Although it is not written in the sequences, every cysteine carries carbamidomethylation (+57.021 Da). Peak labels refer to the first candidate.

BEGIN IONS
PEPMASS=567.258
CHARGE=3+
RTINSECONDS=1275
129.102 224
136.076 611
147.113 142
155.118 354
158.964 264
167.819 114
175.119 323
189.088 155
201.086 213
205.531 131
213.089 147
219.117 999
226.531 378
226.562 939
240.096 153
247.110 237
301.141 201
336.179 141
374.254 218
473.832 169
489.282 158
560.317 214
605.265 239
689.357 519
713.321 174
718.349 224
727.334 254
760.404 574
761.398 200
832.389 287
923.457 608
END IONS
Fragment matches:
  175.119 y1 +R
  374.254 y3 +KA
  489.282 y4 +D
  560.317 y5 +A
  689.357 y6 +E
  760.404 y7 +A
  923.457 y8 +Y
  727.334 y13^2
  247.110 b2 +M[+15.9949]V
  336.179 y6-H2O^2
  219.117 a2
  201.086 AE internal
  136.076 immonium Y
Leading candidate: M[+15.9949]VSDAEQYAEADKAR, 0.99
PTMs: oxidation on M1
Bonds covered: 8 of 14
Precursor neutral mass: 1698.752 Da
Stretches of unproven order: M1-V2, S3-Q7, K13-A14

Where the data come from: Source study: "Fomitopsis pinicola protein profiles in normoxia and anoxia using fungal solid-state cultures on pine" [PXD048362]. The sample comes from Fomitopsis pinicola. The enzyme used for digestion was trypsin. Tandem mass spectra were obtained on Orbitrap Exploris 480.